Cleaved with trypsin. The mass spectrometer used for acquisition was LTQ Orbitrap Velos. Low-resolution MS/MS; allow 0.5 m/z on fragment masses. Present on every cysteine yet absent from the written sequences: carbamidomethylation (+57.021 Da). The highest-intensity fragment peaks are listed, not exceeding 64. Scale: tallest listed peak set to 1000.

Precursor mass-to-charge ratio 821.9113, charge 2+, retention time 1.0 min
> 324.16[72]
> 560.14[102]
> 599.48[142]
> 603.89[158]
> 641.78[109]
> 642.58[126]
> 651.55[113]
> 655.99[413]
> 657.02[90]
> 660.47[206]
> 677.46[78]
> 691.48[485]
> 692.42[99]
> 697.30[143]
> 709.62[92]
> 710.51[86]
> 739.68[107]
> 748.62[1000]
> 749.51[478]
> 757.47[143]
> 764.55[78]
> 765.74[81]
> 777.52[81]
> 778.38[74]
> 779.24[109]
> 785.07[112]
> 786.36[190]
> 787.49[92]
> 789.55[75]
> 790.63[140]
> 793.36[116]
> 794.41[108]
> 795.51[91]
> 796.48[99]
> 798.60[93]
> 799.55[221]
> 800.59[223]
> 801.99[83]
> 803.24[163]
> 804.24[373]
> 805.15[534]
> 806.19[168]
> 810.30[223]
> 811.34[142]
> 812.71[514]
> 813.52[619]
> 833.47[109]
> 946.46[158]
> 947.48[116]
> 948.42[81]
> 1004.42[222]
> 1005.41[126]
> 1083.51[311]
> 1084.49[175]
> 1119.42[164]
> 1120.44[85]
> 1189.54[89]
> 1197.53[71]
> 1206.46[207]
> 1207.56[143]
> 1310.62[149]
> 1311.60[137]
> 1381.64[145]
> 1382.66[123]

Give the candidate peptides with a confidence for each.
[Gln->pyro-Glu]-QLVLSDGHLHGGLANE
Confidence: confident, 99%

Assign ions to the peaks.
324.16 b3
560.14 y6
603.89 y12^2
655.99 b13^2
660.47 y13^2
691.48 b14^2
697.30 y7
748.62 b15^2
793.36 y8-17
810.30 y8
811.34 y8+i
812.71 precursor-18^2
833.47 b8
946.46 b9
1004.42 y10
1005.41 y10+i
1083.51 b10
1084.49 b10+i
1119.42 y11
1120.44 y11+i
1197.53 b12
1206.46 y12
1207.56 y12+i
1310.62 b13
1311.60 b13+i
1381.64 b14
1382.66 b14+i

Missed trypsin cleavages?
No site was missed.